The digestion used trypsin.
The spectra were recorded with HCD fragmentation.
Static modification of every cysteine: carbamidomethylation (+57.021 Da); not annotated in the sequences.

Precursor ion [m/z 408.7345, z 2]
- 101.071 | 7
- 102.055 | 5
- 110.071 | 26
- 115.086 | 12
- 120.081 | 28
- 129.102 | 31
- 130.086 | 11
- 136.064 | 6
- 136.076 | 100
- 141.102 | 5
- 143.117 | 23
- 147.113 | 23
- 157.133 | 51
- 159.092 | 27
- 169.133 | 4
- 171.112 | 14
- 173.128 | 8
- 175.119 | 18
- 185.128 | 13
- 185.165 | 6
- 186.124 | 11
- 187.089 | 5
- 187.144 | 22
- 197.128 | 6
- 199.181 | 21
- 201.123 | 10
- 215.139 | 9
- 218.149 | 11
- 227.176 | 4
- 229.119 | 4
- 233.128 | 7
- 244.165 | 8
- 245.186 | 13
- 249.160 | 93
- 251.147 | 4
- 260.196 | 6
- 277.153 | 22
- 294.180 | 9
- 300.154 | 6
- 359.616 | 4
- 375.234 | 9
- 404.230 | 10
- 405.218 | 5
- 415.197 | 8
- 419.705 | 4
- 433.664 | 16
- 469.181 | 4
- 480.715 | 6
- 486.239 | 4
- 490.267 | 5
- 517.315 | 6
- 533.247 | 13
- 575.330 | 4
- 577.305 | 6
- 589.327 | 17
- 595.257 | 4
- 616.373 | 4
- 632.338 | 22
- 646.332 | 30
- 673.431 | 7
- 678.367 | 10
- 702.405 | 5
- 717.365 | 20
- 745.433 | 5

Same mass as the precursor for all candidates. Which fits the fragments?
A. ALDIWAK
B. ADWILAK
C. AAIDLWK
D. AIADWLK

Choice A (ALDIWAK).

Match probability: 99%
Fragment matches:
129.102 y1-18
130.086 y1-17
147.113 y1
157.133 a2
159.092 imm. W
185.128 b2
201.123 y2-17
218.149 y2
300.154 b3
404.230 y3
415.197 internal DIW
517.315 y4
632.338 y5
745.433 y6